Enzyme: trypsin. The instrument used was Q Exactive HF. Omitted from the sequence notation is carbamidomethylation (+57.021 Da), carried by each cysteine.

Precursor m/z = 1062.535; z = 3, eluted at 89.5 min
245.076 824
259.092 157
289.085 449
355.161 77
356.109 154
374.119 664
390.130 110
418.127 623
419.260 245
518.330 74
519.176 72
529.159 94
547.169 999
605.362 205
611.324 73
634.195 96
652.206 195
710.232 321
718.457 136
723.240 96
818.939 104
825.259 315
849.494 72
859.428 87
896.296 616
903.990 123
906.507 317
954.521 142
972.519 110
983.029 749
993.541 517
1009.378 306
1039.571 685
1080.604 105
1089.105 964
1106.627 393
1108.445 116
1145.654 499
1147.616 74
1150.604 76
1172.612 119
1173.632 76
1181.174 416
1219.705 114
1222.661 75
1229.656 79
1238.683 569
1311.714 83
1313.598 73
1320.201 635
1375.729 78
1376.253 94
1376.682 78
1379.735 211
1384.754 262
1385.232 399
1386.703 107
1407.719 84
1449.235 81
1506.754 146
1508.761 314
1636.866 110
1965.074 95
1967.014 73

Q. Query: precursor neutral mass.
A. The neutral mass is 3184.583 Da, from (m/z − 1.00728) × 3.

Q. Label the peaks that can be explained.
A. 419.260 [y4], 518.330 [y5 +V], 605.362 [y6 +S], 718.457 [y7 +L], 849.494 [y8 +M], 906.507 [y9 +G], 993.541 [y10 +S], 1106.627 [y11 +L], 1219.705 [y12 +I], 1379.735 [y13 +C], 1508.761 [y14 +E], 1636.866 [y15 +K], 818.939 [y15^2], 903.990 [y17^2 +GL], 954.521 [y18^2 +T], 1965.074 [y19 +G], 983.029 [y19^2], 1039.571 [y20^2 +L], 1089.105 [y21^2 +V], 1145.654 [y22^2 +I], 1181.174 [y23^2 +A], 1238.683 [y24^2 +D], 1320.201 [y25^2 +Y], 1384.754 [y26^2 +E], 1449.235 [y27^2 +E], 1506.754 [y28^2 +D], 289.085 [b2 +(ac)-MD], 418.127 [b3 +E], 547.169 [b4 +E], 710.232 [b5 +Y], 825.259 [b6 +D], 896.296 [b7 +A], 1009.378 [b8 +I], 1108.445 [b9 +V], 1080.604 [y21-NH3^2], 1229.656 [y24-H2O^2], 1311.714 [y25-NH3^2], 1375.729 [y26-H2O^2], 529.159 [b4-H2O], 390.130 [a3], 519.176 [a4], 245.076 [DE internal], 259.092 [EE internal], 356.109 [DEE-H2O internal], 374.119 [DEE internal]

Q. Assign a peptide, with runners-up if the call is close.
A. (ac)-MDEEYDAIVLGTGLKECILSGMLSVSGKK
Conf.: 99%

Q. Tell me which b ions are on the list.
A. b2, b3, b4, b5, b6, b7, b8 and b9.

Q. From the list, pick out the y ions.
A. y4, y5, y6, y7, y8, y9, y10, y11, y12, y13, y14, y15, y17, y18, y19, y20, y21, y22, y23, y24, y25, y26, y27 and y28.

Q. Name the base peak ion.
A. m/z 547.169 is identified as b4, representing the first 4 residues (MDEE), charge 1+.

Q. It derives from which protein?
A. Rab GDP dissociation inhibitor (A0A7M7Q2W4), residues 1 to 29.